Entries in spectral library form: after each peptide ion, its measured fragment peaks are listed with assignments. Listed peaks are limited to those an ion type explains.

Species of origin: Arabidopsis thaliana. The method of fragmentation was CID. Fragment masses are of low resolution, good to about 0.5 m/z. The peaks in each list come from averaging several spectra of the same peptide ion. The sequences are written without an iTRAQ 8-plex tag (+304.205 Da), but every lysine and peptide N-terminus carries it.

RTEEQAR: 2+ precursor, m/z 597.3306
    [356.25:87] [y3-H2O]
    [374.24:324] [y3]
    [375.25:68] [y3 isotope]
    [461.28:128] [b1]
    [474.94:389] [b5^2+]
    [503.27:473] [y4]
    [504.40:91] [y4 isotope]
    [510.37:309] [b6^2+]
    [588.58:1000] [precursor-H2O^2+]
    [614.45:84] [y5-H2O]
    [691.52:415] [b3]
    [692.50:81] [b3 isotope]
    [715.38:70] [y6-H2O]
    [733.36:238] [y6]
    [820.52:373] [b4]
    [821.53:177] [b4 isotope]
    [948.51:101] [b5]
    [1019.59:260] [b6]
    [1020.56:117] [b6 isotope]
Match confidence: 95%

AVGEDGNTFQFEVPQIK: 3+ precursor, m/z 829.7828
    [395.37:320] [y4^2+]
    [451.28:188] [y1]
    [452.42:37] [y1 isotope]
    [661.48:38] [b4]
    [789.52:1000] [y4]
    [791.65:108] [b12-H2O^2+]
    [888.66:115] [y5]
    [889.73:55] [y5 isotope]
    [1017.78:152] [y6]
    [1048.50:47] [b8]
    [1164.62:27] [y7]
    [1195.57:150] [b9]
    [1196.60:52] [b9 isotope]
    [1323.69:169] [b10]
    [1324.67:66] [b10 isotope]
    [1698.68:140] [b13]
    [1699.77:79] [b13 isotope]
Match confidence: 99%